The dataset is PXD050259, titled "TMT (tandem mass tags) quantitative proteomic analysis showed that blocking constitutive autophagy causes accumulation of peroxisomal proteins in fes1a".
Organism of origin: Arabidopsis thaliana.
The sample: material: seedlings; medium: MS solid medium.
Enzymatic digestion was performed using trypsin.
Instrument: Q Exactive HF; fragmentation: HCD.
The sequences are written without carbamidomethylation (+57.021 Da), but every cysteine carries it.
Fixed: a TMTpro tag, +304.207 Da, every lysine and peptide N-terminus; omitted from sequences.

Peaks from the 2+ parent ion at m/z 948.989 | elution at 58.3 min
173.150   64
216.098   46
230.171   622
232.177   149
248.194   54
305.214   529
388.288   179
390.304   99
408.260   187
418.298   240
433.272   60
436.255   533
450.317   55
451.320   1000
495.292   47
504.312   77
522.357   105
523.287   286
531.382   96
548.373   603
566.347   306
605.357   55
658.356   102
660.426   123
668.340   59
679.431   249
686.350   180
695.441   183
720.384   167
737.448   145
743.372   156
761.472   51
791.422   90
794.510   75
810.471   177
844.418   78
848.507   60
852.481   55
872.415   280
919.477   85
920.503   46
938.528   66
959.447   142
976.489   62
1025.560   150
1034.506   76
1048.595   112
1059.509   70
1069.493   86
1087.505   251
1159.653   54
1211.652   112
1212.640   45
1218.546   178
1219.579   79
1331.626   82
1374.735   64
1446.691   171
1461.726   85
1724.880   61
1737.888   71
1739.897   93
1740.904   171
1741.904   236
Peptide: MSYGESQMLDK
Estimated confidence: near certain, 99%
Modified residues: only the fixed ones | Elemental formula: C69[13C]14H135N15[15N]4O26S2 | Matched intensity: 52% | Bonds covered: 10 of 10 | Observed mass: 1895.963 Da | Residues the ladder does not order: none
Matched peaks: internal SQ (216.098); whole tag (305.214); a1 (408.260); b1 (436.255); y1 (451.320); a2 (495.292); b2 (523.287); y2 (566.347); a3 (658.356); b3-18 (668.340); y3 (679.431); b3 (686.350); b4 (743.372); y4 (810.471); a5 (844.418); b5 (872.415); y5 (938.528); b6 (959.447); y6 (1025.560); a7 (1059.509); b7-18 (1069.493); b7 (1087.505); b8 (1218.546); b9 (1331.626); y10 (1461.726)